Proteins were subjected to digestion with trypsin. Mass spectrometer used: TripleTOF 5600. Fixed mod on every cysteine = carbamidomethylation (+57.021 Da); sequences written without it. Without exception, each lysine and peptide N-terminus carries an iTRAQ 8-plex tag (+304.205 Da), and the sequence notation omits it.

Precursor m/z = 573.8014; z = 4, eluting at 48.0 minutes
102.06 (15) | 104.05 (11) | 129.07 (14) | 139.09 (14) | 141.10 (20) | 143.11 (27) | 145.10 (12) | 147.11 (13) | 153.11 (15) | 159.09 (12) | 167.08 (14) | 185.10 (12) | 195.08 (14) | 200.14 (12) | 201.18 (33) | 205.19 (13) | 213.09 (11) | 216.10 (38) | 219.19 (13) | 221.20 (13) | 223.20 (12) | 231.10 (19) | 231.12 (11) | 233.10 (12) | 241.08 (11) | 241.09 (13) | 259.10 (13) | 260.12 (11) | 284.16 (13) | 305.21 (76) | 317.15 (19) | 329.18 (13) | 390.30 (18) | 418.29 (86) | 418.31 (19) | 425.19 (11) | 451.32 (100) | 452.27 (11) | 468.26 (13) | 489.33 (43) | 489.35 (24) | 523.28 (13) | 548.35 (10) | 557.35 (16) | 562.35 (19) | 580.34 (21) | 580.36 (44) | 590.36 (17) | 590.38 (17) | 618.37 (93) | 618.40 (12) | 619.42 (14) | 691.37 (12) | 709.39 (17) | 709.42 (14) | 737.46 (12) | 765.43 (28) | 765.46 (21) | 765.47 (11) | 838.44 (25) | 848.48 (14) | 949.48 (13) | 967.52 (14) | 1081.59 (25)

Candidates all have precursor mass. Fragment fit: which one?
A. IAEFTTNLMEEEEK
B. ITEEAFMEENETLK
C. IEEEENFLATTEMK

A, i.e. IAEFTTNLMEEEEK. For the b and y ions, the match counts are 9 for A, 3 for B and 2 for C.

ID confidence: 99%
Ion assignments:
ion	m/z
imm E	102.06
imm M	104.05
internal-TNL	329.18
a1	390.30
b1	418.29
y1	451.32
b2	489.33
y2-H2O	562.35
y2	580.36
a3	590.38
b3	618.37
y3	709.39
b4	765.46
y4	838.44
b5-H2O	848.48
y5-H2O	949.48
b7	1081.59